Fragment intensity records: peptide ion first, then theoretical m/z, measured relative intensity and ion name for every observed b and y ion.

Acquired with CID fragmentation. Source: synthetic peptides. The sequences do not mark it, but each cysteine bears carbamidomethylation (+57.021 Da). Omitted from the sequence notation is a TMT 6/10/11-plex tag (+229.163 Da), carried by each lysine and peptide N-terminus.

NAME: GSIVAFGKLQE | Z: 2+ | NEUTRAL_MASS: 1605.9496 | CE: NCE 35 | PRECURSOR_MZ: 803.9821
mz  rel. int.  label
287.192  4  b1
374.224  11  b2
475.779  2  y6²⁺
487.308  23  b3
511.298  1  y7²⁺
560.832  6  y8²⁺
586.376  30  b4
609.884  40  b8²⁺
617.374  4  y9²⁺
657.413  38  b5
660.890  5  y10²⁺
666.426  20  b9²⁺
730.456  100  b10²⁺
746.461  17  y4
861.503  7  b7
950.551  20  y6
1021.588  27  y7
1120.656  16  y8
1218.761  1  b8
1233.740  4  y9
1320.772  3  y10
1331.845  2  b9
END

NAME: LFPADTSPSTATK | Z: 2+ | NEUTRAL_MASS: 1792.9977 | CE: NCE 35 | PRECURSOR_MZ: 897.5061
mz  rel. int.  label
343.254  38  b1
376.276  7  y1
477.323  12  y2
490.323  56  b2
548.361  10  y3
587.375  2  b3
649.408  4  y4
652.848  4  y11²⁺
658.413  7  b4
726.383  14  y12²⁺
736.440  3  y5
773.440  96  b5
833.493  50  y6
874.487  9  b6
920.525  13  y7
961.519  16  b7
1021.573  100  y8
1136.600  12  y9
1145.604  1  b9
1207.637  6  y10
1246.652  1  b10
1304.690  94  y11
1317.689  4  b11
1418.736  3  b12
1451.758  22  y12
END

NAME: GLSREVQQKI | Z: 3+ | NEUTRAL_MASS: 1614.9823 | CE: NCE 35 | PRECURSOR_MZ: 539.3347
mz  rel. int.  label
287.192  8  b1
322.208  38  b4²⁺
373.242  15  y4²⁺
386.729  38  b5²⁺
400.276  31  b2
422.776  15  y5²⁺
436.264  15  b6²⁺
487.308  46  b3
489.360  100  y2
500.293  31  b7²⁺
564.322  23  b8²⁺
565.348  8  y7²⁺
608.864  31  y8²⁺
617.418  85  y3
665.406  54  y9²⁺
745.477  77  y4
844.545  23  y5
973.588  15  y6
END

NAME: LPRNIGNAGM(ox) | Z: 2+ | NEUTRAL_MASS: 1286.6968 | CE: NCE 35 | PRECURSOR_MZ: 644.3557
mz  rel. int.  label
223.075  5  y2
294.112  4  y3
343.254  69  b1
412.271  6  b5²⁺
440.307  3  b2
465.176  5  y5
473.232  1  y9²⁺
497.803  27  b7²⁺
533.322  50  b8²⁺
561.833  45  b9²⁺
578.260  10  y6
596.408  6  b3
692.303  3  y7
710.451  7  b4
823.535  9  b5
848.404  1  y8
880.557  5  b6
945.457  100  y9
994.600  9  b7
1065.637  9  b8
1122.658  6  b9
END

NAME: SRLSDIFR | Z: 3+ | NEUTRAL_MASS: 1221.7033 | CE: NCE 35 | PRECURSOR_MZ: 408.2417
mz  rel. int.  label
175.119  12  y1
237.155  11  b2²⁺
293.697  2  b3²⁺
317.202  2  b1
322.187  11  y2
337.213  4  b4²⁺
394.727  100  b5²⁺
435.271  42  y3
451.269  24  b6²⁺
524.803  37  b7²⁺
550.298  12  y4
637.330  9  y5
750.414  3  y6
901.530  2  b6
END

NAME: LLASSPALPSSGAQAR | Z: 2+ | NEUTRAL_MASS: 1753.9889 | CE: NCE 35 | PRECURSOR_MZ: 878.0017
mz  rel. int.  label
343.254  30  b1
456.338  40  b2
502.273  3  y5
527.375  38  b3
589.305  3  y6
614.407  34  b4
676.337  3  y7
701.440  51  b5
773.390  74  y8
886.474  8  y9
957.511  5  y10
982.613  56  b8
1054.564  100  y11
1141.596  34  y12
1166.698  2  b10
1228.628  51  y13
1253.730  2  b11
1299.665  45  y14
1381.789  3  b13
1412.749  37  y15
1509.847  2  b14
1580.885  5  b15
END

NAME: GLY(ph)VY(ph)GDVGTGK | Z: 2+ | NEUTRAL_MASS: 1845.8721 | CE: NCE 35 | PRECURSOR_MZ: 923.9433
mz  rel. int.  label
287.192  7  b1
376.276  24  y1
400.276  22  b2
433.297  19  y2
534.345  10  y3
591.366  33  y4
602.794  3  y9²⁺
643.305  27  b3
690.435  100  y5
724.309  3  y10²⁺
742.374  14  b4
780.851  1  y11²⁺
805.462  11  y6
862.483  22  y7
985.403  13  b5
1042.425  7  b6
1105.513  11  y8
1157.452  100  b7
1204.581  17  y9
1256.520  27  b8
1313.542  7  b9
1414.589  2  b10
1447.611  12  y10
1471.611  8  b11
1560.695  4  y11
END

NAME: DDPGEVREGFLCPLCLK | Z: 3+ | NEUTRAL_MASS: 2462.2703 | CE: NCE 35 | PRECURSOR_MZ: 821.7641
mz  rel. int.  label
345.197  6  b1
376.276  4  y1
460.224  31  b2
489.360  3  y2
649.390  4  y3
668.870  2  y9²⁺
722.867  2  b11²⁺
743.341  8  b5
762.474  1  y4
802.882  6  b12²⁺
842.409  1  b6
859.527  8  y5
860.976  33  y12²⁺
907.951  1  b14²⁺
925.497  2  y13²⁺
987.966  3  b15²⁺
1002.534  100  y15²⁺
1019.558  3  y6
1044.508  3  b16²⁺
1060.047  5  y16²⁺
1127.553  4  b8
1132.642  1  y7
1336.732  1  y9
1849.987  1  y13
END

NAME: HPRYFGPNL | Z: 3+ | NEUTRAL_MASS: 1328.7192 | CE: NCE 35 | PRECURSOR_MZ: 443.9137
mz  rel. int.  label
132.102  4  y1
310.695  3  b3²⁺
343.198  3  y3
367.229  7  b1
392.227  2  b4²⁺
465.761  16  b5²⁺
482.256  9  y8²⁺
494.272  43  b6²⁺
542.798  4  b7²⁺
599.820  100  b8²⁺
END

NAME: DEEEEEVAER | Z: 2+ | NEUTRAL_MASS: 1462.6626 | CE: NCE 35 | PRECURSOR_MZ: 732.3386
mz  rel. int.  label
304.162  3  y2
345.197  24  b1
375.199  6  y3
431.201  1  y7²⁺
474.267  70  y4
603.310  70  y5
861.395  59  y7
990.410  100  b6
1089.479  34  b7
1119.480  22  y9
1160.516  24  b8
1289.558  37  b9
END

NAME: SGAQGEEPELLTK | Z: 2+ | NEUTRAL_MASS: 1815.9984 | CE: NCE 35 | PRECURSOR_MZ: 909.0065
mz  rel. int.  label
317.202  5  b1
374.224  8  b2
376.276  20  y1
445.261  15  b3
477.323  33  y2
573.319  27  b4
590.407  25  y3
630.341  9  b5
703.492  29  y4
759.383  49  b6
832.534  5  y5
888.426  90  b7
929.587  100  y6
985.479  2  b8
1058.630  30  y7
1114.521  27  b9
1187.672  7  y8
1227.605  23  b10
1244.694  31  y9
1340.690  24  b11
1372.752  7  y10
1441.737  10  b12
1443.789  5  y11
1500.811  9  y12
END

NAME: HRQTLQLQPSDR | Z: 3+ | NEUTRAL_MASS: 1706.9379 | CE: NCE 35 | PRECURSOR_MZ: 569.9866
mz  rel. int.  label
175.119  12  y1
262.169  3  b2²⁺
326.198  1  b3²⁺
367.229  4  b1
376.722  5  b4²⁺
377.178  2  y3
433.264  7  b5²⁺
474.231  30  y4
497.293  21  b6²⁺
523.330  3  b2
529.285  2  y9²⁺
553.835  14  b7²⁺
602.289  6  y5
617.865  62  b8²⁺
651.389  2  b3
666.391  2  b9²⁺
671.365  5  y11²⁺
709.907  3  b10²⁺
715.373  13  y6
752.436  1  b4
767.420  100  b11²⁺
843.432  6  y7
865.521  2  b5
956.516  2  y8
993.579  3  b6
1057.564  1  y9
1106.663  2  b7
1185.622  1  y10
1234.722  2  b8
END